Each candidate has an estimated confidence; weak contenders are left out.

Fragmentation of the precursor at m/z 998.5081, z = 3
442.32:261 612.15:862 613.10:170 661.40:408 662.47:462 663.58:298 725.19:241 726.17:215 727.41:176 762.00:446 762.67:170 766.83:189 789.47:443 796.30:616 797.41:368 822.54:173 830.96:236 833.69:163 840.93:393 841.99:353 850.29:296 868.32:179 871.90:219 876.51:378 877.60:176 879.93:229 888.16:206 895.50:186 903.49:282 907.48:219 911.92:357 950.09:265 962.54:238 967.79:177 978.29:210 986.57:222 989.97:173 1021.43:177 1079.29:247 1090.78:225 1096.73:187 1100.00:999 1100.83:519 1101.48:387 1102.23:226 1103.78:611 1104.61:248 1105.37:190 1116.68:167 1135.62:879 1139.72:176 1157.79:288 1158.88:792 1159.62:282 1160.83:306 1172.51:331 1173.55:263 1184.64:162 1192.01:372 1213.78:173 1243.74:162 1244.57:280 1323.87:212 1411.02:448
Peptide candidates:
#1 [TMT6plex]-FIDAINTVGYQADLAYNVALC[Carbamidomethyl]NYR, probability 99%
Molecular formula: C132[13C]4H206N33[15N]O40S
Precursor error: +2.3 ppm
Matched intensity: 37%
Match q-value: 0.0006
Protein match: Tetratricopeptide repeat protein 30A (PAPYR_3012, A0ABQ8UNL4)
Position in protein: 165-188
Protein's organism: Paratrimastix pyriformis
Neutral mass: 2992.502 Da
Annotated peaks:
m/z 612.15: y(4)
m/z 725.19: y(5)
m/z 796.30: y(6)
m/z 895.50: y(7)
m/z 1172.51: y(9)
m/z 1159.62: y(20)(2+)
m/z 789.47: b(5)
m/z 903.49: b(6)
m/z 1160.83: b(9)
m/z 1323.87: b(10)
m/z 762.00: b(12)(2+)
m/z 911.92: b(15)(2+)
m/z 1100.00: b(18)(2+)
m/z 1192.01: b(20)(2+)
m/z 1090.78: b(18)-H2O(2+)
m/z 986.57: b(7)-H2O or y(17)-H2O(2+)
m/z 1243.74: y(10) or y(22)-H2O(2+)
m/z 613.10: y(4) 13C
m/z 797.41: y(6) 13C
m/z 1173.55: y(9) 13C

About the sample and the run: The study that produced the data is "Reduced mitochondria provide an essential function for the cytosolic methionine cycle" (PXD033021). Sample species: Paratrimastix pyriformis. Sample conditions: material: cells; tmt channels: differential centrifugation subcellular fractions (LOPIT). The proteins had been digested by trypsin. Acquisition: CID on Orbitrap Fusion. Fragment tolerance: 0.5 m/z.